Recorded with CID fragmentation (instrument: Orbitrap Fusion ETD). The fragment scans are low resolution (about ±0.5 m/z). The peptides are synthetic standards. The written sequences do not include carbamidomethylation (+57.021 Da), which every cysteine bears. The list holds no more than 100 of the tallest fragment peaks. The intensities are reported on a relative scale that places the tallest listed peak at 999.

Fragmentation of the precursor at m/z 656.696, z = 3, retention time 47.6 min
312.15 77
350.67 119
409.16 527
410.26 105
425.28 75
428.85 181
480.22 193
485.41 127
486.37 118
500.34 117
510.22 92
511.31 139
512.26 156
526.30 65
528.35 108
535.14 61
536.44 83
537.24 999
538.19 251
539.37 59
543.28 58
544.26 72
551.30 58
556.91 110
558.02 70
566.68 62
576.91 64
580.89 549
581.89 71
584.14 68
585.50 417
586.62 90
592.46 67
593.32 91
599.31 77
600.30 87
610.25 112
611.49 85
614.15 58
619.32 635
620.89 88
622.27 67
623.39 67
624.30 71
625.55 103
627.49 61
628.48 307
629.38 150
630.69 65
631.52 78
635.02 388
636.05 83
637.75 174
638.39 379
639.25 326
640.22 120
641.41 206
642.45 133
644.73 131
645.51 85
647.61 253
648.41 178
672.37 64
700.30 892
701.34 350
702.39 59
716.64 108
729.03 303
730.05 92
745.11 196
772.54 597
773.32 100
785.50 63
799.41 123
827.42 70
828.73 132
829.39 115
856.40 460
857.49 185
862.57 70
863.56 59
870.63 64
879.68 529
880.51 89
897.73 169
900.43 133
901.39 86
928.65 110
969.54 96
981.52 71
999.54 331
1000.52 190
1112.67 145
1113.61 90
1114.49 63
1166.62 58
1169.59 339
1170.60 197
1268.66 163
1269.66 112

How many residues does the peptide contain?
Residues: 19.

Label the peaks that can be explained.
409.16: y3
480.22: y4
537.24: y5
700.30: y6
350.67: y6^2
799.41: y7
856.40: y8
428.85: y8^2
969.54: y9
485.41: y9^2
729.03: y14^2
772.54: y15^2
879.68: y17^2
619.32: y18^3
425.28: b4
512.26: b5
900.43: b9
999.54: b10
500.34: b10^2
1112.67: b11
556.91: b11^2
1169.59: b12
585.50: b12^2
1268.66: b13
635.02: b13^2
716.64: b14^2
745.11: b15^2
897.73: b18^2
641.41: b6-H2O
981.52: b10-H2O
829.39: y16^2 or b17^2
410.26: y3+i
538.19: y5+i
701.34: y6+i
857.49: y8+i
901.39: b9+i
1000.52: b10+i
1113.61: b11+i
1170.60: b12+i
1269.66: b13+i

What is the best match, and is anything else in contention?
LPTLSFPSGVIGVYGAPHR
ID confidence: 99%

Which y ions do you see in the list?
y3, y4, y5, y6, y7, y8, y9, y14, y15, y17 and y18.